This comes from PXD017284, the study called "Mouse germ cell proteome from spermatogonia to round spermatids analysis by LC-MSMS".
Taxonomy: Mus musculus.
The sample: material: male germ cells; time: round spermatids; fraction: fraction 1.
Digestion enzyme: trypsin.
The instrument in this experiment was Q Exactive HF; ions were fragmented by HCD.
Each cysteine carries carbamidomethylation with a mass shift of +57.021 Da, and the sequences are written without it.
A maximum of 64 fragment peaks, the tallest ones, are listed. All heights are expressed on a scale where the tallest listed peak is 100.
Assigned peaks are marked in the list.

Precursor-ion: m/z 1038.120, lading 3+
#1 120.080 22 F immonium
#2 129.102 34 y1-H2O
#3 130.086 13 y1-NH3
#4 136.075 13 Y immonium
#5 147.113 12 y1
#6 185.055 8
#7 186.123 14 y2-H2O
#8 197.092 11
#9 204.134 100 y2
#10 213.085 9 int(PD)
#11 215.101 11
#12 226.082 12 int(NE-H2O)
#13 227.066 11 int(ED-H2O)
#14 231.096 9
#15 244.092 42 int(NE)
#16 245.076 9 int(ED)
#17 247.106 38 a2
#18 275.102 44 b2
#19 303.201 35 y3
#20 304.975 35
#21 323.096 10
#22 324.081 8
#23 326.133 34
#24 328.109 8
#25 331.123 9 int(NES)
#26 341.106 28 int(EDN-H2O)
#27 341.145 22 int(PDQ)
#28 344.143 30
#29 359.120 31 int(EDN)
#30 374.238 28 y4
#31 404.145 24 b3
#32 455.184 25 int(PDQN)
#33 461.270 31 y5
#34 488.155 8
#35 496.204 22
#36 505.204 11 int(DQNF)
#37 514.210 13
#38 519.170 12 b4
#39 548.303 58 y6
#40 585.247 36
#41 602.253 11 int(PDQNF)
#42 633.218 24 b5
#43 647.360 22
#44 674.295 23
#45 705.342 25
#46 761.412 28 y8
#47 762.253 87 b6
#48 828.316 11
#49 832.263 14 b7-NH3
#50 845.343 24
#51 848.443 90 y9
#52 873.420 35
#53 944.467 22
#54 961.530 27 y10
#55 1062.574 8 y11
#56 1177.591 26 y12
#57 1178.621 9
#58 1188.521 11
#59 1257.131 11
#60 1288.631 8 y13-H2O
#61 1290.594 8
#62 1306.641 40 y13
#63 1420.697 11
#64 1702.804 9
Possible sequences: {"[-17.0265]-QYEDNESPDQNFNEIEDTLSNVSSAVGK": 0.99}
Modifications: cyclisation to pyroglutamate on the N-terminus
Calculated mass: 3111.3429 Da
From protein: Synaptonemal complex protein 2 (Sycp2, Q9CUU3)
Residues: 556-583
Precursor neutral mass: 3111.338 Da
Order taken from the database: Q1-Y2, S7-I15, N21-V22